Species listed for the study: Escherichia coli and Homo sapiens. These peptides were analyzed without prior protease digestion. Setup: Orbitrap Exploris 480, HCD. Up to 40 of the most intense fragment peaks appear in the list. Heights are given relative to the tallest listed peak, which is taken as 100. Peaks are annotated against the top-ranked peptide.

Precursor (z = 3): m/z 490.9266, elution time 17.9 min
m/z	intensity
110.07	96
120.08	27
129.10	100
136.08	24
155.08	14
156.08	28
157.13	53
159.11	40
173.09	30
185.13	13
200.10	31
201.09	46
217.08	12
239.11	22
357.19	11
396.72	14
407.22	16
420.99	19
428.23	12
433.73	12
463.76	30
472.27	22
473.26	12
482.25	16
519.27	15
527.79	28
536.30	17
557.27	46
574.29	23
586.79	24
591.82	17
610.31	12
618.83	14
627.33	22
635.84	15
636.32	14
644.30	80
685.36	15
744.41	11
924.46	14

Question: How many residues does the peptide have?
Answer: It has 13 residues.

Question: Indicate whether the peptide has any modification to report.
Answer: The answer is no.

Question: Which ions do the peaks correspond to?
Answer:
b_3 357.19
b_4 428.23
b_5 557.27
b_6 685.36
b_7++ 407.22
b_8++ 463.76
b_9++ 527.79
b_10++ 591.82
b_11++ 627.33
y_2-H2O 200.10
y_2-NH3 201.09
b_9-NH3++ 519.27
b_11-NH3++ 618.83

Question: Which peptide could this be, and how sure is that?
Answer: RAEAEKQLQQAQA (prob. 99%)

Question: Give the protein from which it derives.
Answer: Flap endonuclease 1 (FEN1, P39748, Homo sapiens), residues 104 to 116.

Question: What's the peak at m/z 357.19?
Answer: The ion at m/z 357.19 is b_3, corresponding to the first 3 residues (RAE), charge 1+.